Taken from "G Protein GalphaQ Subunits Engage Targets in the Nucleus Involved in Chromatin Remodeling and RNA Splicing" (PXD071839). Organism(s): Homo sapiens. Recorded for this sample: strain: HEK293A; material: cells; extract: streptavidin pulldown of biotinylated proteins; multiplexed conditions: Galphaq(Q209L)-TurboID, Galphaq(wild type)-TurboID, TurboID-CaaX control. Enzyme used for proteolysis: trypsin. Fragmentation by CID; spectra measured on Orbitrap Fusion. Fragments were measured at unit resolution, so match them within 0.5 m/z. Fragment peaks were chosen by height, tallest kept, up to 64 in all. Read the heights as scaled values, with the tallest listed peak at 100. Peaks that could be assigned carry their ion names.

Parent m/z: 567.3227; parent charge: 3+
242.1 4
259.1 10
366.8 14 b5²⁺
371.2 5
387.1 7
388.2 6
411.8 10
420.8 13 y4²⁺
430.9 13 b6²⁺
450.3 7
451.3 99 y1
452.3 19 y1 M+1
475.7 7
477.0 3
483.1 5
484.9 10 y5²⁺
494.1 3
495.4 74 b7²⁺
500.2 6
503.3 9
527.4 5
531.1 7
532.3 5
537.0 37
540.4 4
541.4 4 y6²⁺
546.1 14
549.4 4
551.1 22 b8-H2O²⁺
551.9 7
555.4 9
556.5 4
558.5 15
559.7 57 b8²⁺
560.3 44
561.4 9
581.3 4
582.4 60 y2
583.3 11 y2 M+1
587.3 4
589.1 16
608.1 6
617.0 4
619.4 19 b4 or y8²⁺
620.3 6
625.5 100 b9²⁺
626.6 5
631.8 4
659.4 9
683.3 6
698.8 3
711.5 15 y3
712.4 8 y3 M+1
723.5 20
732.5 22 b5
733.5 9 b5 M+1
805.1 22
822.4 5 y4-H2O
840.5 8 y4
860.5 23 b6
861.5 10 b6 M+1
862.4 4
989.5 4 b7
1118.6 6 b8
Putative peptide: [+304.2071]-GTGVLQEEMK[+304.2071] - very high
Molecular formula: C61[13C]14H128N14[15N]4O23S; Bonds covered: 6 of 9; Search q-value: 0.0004; Protein: Conserved oligomeric Golgi complex subunit 1 (COG1, Q8WTW3); Organism: Homo sapiens; Neutral mass: 1698.946 Da; Order not fixed by the main ion series: G1-V4